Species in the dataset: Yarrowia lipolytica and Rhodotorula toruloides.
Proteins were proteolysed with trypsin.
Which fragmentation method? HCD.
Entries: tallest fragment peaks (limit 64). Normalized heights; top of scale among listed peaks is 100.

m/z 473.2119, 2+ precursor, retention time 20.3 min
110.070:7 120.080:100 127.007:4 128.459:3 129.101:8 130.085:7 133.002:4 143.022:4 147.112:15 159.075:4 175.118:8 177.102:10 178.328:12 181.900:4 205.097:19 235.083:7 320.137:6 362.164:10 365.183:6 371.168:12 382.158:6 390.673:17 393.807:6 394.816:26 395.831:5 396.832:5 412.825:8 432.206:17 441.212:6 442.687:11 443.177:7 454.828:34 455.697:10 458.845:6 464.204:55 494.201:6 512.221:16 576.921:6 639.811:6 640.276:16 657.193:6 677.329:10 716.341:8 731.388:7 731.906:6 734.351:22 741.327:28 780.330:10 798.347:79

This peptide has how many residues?
Its length is 8 residues.

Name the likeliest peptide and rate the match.
* FGTQM[Oxidation]SMK - strong
* FGTQMSM[Oxidation]K - very weak
Same sequence; the site is what is uncertain.

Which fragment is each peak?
[(120.080, "imm(F)"), (129.101, "y1-18"), (130.085, "y1-17"), (147.112, "y1"), (159.075, "int GT"), (177.102, "a2"), (205.097, "b2"), (362.164, "y6-18(2+)"), (365.183, "y3"), (371.168, "y6(2+)"), (390.673, "y7-18(2+)"), (441.212, "precursor-64(2+)"), (464.204, "precursor-18(2+)"), (494.201, "y4-18"), (512.221, "y4"), (640.276, "y5"), (677.329, "y6-64"), (734.351, "y7-64"), (741.327, "y6"), (780.330, "y7-18"), (798.347, "y7")]

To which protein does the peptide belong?
BAR domain-containing protein (Rt10032_c07g3356, A0A511KG33, Rhodotorula toruloides), residues 248 to 255 (shared; other genes: 2).

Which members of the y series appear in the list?
y1, y3, y4, y5, y6 and y7.

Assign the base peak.
m/z 120.080 is imm(F): the immonium ion of phenylalanine.